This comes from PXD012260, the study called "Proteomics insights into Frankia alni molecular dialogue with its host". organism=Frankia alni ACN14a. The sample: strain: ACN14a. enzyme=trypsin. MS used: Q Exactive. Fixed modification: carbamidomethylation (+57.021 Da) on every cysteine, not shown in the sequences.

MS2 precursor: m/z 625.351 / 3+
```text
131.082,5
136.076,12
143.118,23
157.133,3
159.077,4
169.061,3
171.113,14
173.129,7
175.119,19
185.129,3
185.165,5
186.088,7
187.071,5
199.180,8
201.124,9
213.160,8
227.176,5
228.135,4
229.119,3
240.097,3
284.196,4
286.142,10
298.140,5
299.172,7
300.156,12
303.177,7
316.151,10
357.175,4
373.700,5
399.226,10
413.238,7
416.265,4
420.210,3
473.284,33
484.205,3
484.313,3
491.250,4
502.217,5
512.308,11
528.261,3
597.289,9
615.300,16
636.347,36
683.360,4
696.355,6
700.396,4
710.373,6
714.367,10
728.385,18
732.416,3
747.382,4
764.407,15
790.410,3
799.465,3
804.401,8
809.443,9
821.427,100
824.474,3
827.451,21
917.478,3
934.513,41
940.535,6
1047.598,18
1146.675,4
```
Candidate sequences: {"LSDLGELVILGQYGLQR": "99%"}
Chemical formula: C84H140N22O26; Theoretical neutral mass: 1873.0309 Da; Intensity explained: 85%; Backbone bonds with an ion: 13 of 16; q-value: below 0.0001; Protein's organism: Frankia alni; Neutral mass: 1873.031 Da
Ions assigned: y1 = 175.119 | y2 = 303.177 | y3 = 416.265 | y4 = 473.284 | y5 = 636.347 | y6 = 764.407 | y7 = 821.427 | y8 = 934.513 | y9 = 1047.598 | y10 = 1146.675 | b2 = 201.124 | b3 = 316.151 | b6 = 615.300 | b7 = 728.385 | b8 = 827.451 | b9 = 940.535 | y6-NH3 = 747.382 | y7-NH3 = 804.401 | y8-NH3 = 917.478 | b3-H2O = 298.140 | b6-H2O = 597.289 | b7-H2O = 710.373 | b8-H2O = 809.443 | a2 = 173.129 | internal LG-CO = 143.118 | internal GE-CO = 159.077 | internal GE-H2O = 169.061 | internal LG = 171.113 | internal LV-CO = 185.165 | internal GQ = 186.088 | internal GE = 187.071 | internal IL-CO = 199.180 | internal LV = 213.160 | internal IL = 227.176 | internal DL = 229.119 | internal ILG = 284.196 | internal DLG = 286.142 | internal LGQ = 299.172 | internal LGE = 300.156 | internal GELV = 399.226 | internal LGEL = 413.238 | immonium Y = 136.076